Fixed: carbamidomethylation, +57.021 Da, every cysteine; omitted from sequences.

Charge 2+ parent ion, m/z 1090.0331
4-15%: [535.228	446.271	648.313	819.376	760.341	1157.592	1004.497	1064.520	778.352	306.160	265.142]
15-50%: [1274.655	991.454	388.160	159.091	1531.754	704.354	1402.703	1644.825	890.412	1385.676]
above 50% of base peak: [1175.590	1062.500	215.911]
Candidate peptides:
* SNWFLEQVIATADEELASR: 99%
Cleavages seen: 12 of 18 | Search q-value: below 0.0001 | Measured neutral mass: 2178.052 Da | Residues the ladder does not order: S1-W3, L16-R19
Interpreted peaks: 446.271 y4 | 704.354 y6 | 819.376 y7 | 890.412 y8 | 991.454 y9 | 1062.500 y10 | 1175.590 y11 | 1274.655 y12 | 1402.703 y13 | 1531.754 y14 | 1644.825 y15 | 388.160 b3 | 535.228 b4 | 648.313 b5 | 1157.592 y11-H2O | 1385.676 y13-NH3 | 159.091 imm W

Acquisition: Species sampled: Streptococcus mutans serotype C. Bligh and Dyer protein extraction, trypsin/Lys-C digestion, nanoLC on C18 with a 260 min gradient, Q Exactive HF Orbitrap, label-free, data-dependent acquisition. Recorded for this sample: material: cytoplasmic membrane; medium: Terleckyj defined medium; genotype: srtA deletion. Proteins were cut into peptides with trypsin. Mass spectrometer used: Q Exactive HF.